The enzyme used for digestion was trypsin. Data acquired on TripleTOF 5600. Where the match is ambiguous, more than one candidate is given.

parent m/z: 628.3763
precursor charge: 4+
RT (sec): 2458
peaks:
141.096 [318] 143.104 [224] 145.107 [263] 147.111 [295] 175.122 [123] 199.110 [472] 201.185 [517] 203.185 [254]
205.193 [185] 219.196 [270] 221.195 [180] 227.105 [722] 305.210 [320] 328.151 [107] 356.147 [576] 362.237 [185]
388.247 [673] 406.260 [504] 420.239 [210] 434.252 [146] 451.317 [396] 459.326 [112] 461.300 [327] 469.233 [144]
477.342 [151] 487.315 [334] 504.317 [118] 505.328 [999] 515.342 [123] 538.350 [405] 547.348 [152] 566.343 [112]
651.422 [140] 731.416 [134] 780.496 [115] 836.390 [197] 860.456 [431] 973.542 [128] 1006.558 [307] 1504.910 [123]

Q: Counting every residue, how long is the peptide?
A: Length: 14 residues.

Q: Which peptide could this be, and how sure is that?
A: [+304.2054]-TVPEELVK[+304.2054]PEELSK[+304.2054]
Estimated probability: 99%

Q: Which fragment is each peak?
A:
451.317 → y1
538.350 → y2
651.422 → y3
1006.558 → y6
406.260 → b1
505.328 → b2
731.416 → b4
860.456 → b5
973.542 → b6
1504.910 → b8
487.315 → b2-18
477.342 → a2
305.210 → tag ion

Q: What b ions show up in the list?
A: b1, b2, b4, b5, b6 and b8.

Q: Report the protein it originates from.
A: Pre-mRNA-processing factor 19 (PRPF19, Q9UMS4), residues 193 to 206.